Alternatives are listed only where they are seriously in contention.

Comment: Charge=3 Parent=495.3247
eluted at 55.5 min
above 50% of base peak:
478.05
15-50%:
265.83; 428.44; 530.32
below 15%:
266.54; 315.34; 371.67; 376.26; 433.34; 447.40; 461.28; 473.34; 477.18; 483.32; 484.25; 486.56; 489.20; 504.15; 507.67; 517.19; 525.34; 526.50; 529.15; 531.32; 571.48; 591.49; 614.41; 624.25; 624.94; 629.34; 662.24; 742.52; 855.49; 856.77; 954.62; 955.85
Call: (tmt)-AAGISLIVPGK(tmt) [firm, 99%]
Mass error: -1.1 ppm; Intensity explained: 79%; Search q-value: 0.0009; Source protein: Rap1 GTPase-activating protein 1 (RAP1GAP, P47736); Location: 473-483; Neutral mass: 1482.952 Da
Marked peaks: b8^2 478.05 | y3 530.32 | y6^2 or b7^2 428.44 | y3^2 265.83 | y3 iso1 531.32 | b8 954.62 | y1 376.26 | y2 433.34

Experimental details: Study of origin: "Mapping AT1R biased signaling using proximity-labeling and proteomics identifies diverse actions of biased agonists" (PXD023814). Organism(s): Homo sapiens. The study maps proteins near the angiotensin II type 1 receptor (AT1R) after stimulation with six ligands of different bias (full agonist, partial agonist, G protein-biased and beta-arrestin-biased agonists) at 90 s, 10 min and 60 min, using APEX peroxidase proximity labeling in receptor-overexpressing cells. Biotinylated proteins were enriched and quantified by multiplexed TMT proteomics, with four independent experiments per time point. Sample details: material: cells (streptavidin-enriched proximity-labeled proteins); genotype: doxycycline-inducible AT1R-APEX overexpression; extract: biotin-streptavidin enrichment; method: TMT multiplexed labeling, Orbitrap. Enzymatic digestion was performed using trypsin. Tandem mass spectra were obtained by CID. Fragments were measured at unit resolution, so match them within 0.5 m/z.